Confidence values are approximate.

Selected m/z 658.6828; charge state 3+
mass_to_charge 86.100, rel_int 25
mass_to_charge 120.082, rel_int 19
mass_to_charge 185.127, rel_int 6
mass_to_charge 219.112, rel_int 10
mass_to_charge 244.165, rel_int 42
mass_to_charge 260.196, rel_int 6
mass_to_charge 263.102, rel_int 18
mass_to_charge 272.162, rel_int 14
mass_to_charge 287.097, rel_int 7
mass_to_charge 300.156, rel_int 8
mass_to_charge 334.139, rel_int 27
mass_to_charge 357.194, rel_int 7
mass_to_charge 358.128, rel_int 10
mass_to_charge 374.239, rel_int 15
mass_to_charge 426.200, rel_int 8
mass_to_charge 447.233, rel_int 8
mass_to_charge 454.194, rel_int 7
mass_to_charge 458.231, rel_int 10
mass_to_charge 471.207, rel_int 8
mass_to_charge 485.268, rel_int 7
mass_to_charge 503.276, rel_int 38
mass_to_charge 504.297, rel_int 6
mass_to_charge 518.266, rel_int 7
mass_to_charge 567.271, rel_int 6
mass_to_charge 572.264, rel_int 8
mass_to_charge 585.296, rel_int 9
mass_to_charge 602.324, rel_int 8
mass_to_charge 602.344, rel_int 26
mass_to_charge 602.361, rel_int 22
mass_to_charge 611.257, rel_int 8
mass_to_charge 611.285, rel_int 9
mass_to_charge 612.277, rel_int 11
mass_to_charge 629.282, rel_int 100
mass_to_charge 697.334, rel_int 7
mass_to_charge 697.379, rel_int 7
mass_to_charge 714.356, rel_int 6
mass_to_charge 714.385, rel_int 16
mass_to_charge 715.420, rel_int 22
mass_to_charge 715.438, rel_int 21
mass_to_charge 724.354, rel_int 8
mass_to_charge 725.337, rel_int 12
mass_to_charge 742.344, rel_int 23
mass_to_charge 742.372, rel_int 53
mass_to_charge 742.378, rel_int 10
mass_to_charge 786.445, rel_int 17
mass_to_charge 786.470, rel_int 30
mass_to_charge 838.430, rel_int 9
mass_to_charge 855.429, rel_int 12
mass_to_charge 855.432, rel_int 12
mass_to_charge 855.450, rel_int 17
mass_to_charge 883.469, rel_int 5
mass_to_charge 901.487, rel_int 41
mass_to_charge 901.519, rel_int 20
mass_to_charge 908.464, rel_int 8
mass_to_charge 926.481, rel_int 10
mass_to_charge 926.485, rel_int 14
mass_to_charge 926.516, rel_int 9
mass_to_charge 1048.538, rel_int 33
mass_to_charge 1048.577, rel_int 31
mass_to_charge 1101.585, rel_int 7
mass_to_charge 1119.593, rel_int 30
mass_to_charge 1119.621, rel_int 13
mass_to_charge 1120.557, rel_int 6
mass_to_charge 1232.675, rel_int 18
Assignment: [Carbamidomethyl]-TIADNGLLAFDALVENLK, 60%
Precursor neutral mass: 1973.027 Da
Matched peaks: immonium F = 120.082; int IA = 185.127; int AF = 219.112; a(2)+ = 244.165; y(2)+ = 260.196; int FD = 263.102; b(2)+ = 272.162; int DNG = 287.097; int IAD = 300.156; int AFD = 334.139; y(3)+ = 374.239; b(4)+ = 458.231; y(4)-H2O+ = 485.268; y(4)+ = 503.276; b(5)+ = 572.264; y(5)+ = 602.344; b(6)-H2O+ = 611.285; b(6)+ = 629.282; y(6)+ = 715.438; b(7)-H2O+ = 724.354; b(7)-NH3+ = 725.337; b(7)+ = 742.372; y(7)+ = 786.470; b(8)-NH3+ = 838.430; b(8)+ = 855.450; y(8)-H2O+ = 883.469; y(8)+ = 901.487; b(9)-H2O+ = 908.464; b(9)+ = 926.485; y(9)+ = 1048.577; y(10)-H2O+ = 1101.585; y(10)+ = 1119.593; y(11)+ = 1232.675

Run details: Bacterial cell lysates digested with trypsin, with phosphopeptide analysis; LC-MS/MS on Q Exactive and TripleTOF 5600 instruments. Conditions of this sample: organism: Helicobacter pylori. The digestion used trypsin.